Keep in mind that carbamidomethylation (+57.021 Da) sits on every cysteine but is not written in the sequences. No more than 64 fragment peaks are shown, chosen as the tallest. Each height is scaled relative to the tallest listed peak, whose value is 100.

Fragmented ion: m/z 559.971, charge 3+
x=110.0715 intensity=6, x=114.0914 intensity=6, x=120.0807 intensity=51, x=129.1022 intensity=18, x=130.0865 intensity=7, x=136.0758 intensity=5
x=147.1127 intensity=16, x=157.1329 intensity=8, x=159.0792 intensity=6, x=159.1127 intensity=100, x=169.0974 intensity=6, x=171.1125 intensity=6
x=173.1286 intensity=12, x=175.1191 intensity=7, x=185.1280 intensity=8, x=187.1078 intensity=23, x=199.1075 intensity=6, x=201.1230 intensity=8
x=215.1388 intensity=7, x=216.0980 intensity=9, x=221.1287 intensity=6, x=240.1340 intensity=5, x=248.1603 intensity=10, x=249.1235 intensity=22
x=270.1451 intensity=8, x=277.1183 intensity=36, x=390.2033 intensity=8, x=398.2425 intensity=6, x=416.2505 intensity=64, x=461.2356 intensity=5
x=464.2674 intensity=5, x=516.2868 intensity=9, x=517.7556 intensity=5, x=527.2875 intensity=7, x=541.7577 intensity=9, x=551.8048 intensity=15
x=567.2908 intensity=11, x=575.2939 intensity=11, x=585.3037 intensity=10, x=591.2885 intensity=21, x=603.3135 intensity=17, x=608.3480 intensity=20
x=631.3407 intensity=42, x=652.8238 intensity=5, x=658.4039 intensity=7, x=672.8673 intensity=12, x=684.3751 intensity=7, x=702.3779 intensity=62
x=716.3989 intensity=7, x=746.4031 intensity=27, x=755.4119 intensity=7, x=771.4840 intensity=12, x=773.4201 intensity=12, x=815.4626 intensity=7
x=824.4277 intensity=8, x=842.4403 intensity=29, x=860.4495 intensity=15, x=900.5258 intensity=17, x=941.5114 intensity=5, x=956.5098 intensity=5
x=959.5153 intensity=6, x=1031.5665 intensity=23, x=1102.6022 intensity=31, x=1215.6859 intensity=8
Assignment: SVFEIAMELNRLQK
Certainty: high
Alternatives: n/a
Formula: C74H124N20O22S | Calculated mass: 1676.8920 Da | Bond coverage: 10 of 13 | Taxon: Mus musculus | Order taken from the database: S1-V2, N10-L12
Annotation: y1 = 147.1127 | y5 = 658.4039 | y6 = 771.4840 | y7 = 900.5258 | y8 = 1031.5665 | y8^2+ = 516.2868 | y9 = 1102.6022 | y9^2+ = 551.8048 | y10 = 1215.6859 | y10^2+ = 608.3480 | y11^2+ = 672.8673 | y12^2+ = 746.4031 | b2 = 187.1078 | b12^2+ = 702.3779 | y1-18 = 129.1022 | y1-17 = 130.0865 | b2-18 = 169.0974 | a2 = 159.1127 | int. IA-28 = 157.1329 | int. IA = 185.1280 | int. FE-28 = 249.1235 | int. FE = 277.1183 | int. FEI = 390.2033 | imm F = 120.0807
Probable co-eluting peptide: TPIGSFLGSLASQPATK (3+), giving b2 = 199.1075 | y2 = 248.1603 | y4 = 416.2505 | b6 = 603.3135 | y6 = 631.3407 | b7 = 716.3989 | b8 = 773.4201 | y8 = 815.4626 | b9 = 860.4495 | y10 = 959.5153

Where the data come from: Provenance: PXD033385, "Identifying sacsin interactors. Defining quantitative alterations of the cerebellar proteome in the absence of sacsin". Organisms in this study: Homo sapiens and Mus musculus. Sample conditions: strain: C57BL/6; material: cerebellum; genotype: wild type; extract: whole tissue lysate (8 M urea); method: Orbitrap Exploris 480. Proteolysis: trypsin. Acquired with HCD fragmentation.